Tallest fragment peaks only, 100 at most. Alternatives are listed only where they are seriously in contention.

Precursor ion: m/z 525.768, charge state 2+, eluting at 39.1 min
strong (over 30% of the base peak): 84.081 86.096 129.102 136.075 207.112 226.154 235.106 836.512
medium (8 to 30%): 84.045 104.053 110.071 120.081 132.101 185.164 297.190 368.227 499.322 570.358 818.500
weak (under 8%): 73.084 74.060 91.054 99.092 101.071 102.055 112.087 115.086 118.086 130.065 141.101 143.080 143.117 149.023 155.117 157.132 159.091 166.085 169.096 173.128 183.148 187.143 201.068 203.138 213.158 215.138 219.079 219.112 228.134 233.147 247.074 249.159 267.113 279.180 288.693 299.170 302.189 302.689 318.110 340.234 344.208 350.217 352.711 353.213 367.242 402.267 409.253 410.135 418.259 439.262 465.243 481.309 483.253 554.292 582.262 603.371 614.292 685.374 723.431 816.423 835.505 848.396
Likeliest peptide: AYMDAPKAAL
Confidence: confident
PTMs: none | Chemical formula: C47H75N11O14S | Cleavages seen: 7 of 9 | Measured neutral mass: 1049.521 Da
Matched peaks:
207.11 → a2
136.08 → imm. Y
86.10 → imm. L/I
226.15 → internal PK
84.08 → imm. K-NH3
235.11 → b2
499.32 → y5
104.05 → imm. M
132.10 → y1
368.23 → internal APKA
297.19 → internal APK
570.36 → y6
685.37 → y7
816.42 → y8
247.07 → internal MD
115.09 → internal AA-CO
318.11 → internal MDA
402.27 → y4
203.14 → y2
143.08 → internal AA
169.10 → internal AP
219.08 → internal MD-CO
410.14 → internal YMD
141.10 → internal AP-CO
848.40 → b8

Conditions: Derived from Homo sapiens. Measurement was carried out with no protease digestion. Tandem mass spectra were obtained on Q Exactive.